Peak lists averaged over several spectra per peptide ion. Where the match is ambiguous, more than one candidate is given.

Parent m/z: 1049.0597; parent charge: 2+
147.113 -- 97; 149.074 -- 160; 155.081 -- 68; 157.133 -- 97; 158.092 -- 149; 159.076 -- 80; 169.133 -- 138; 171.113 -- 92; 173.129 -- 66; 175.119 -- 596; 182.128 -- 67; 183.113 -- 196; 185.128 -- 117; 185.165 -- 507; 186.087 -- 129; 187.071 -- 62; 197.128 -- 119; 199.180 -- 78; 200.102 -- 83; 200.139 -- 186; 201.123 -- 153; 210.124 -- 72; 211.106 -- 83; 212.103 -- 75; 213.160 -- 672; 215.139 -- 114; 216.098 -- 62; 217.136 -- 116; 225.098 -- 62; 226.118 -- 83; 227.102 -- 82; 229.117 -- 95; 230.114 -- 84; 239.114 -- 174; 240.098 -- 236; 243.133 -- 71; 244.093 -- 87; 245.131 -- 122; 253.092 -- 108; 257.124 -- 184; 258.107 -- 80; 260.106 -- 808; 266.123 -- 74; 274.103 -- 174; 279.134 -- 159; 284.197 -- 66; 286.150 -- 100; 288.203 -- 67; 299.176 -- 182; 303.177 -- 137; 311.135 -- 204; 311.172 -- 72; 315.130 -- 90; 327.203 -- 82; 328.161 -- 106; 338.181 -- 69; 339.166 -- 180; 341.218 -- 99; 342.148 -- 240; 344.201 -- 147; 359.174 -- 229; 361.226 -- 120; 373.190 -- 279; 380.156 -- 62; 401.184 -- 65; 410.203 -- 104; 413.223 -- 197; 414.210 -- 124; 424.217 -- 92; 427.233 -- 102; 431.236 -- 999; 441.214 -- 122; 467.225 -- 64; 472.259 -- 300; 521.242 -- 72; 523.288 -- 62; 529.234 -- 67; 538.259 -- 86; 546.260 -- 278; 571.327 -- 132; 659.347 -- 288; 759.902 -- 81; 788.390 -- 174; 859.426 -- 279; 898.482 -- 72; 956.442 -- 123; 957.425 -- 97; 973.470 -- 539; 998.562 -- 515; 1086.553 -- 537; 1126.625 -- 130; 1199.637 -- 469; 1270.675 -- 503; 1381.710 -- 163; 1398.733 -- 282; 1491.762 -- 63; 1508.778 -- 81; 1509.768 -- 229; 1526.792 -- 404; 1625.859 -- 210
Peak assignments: 157.13 AL-CO internal; 158.09 y1-NH3; 175.12 y1; 185.13 AL internal; 185.17 a2; 186.09 NA internal; 200.10 QA internal; 201.12 ID-CO internal; 213.16 b2; 215.14 EI-CO internal; 216.10 DQ-CO internal; 217.14 LM-CO internal; 229.12 ID internal; 243.13 EI internal; 244.09 DQ internal; 245.13 LM internal; 257.12 QQ internal; 260.11 MQ internal; 286.15 y2-NH3; 299.18 LNA internal; 303.18 y2; 315.13 NAE internal; 328.16 QQA internal; 341.22 LLN internal; 344.20 b3; 359.17 MQV internal; 373.19 LMQ internal; 413.22 y3-H2O; 414.21 y3-NH3; 427.23 VQQA internal; 431.24 y3; 472.26 b4; 529.23 y4-NH3; 546.26 y4; 571.33 b5; 659.35 y5; 788.39 y6; 859.43 y7; 898.48 b8; 956.44 y8-NH3; 973.47 y8; 1086.55 y9; 1199.64 y10; 1270.68 y11; 1381.71 y12-NH3; 1398.73 y12; 1508.78 y13-H2O; 1509.77 y13-NH3; 1526.79 y13; 1625.86 y14
ID: VLMQVQQALLNAEIDQQR
Probability: 99%
Chemical formula: C89H153N27O29S | Calculated mass: 2096.1048 Da | Bonds covered: 16 of 17 | Order not shown by the fragments: V1-L2

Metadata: Sampled organism(s): Escherichia coli. Fragmentation technique: HCD.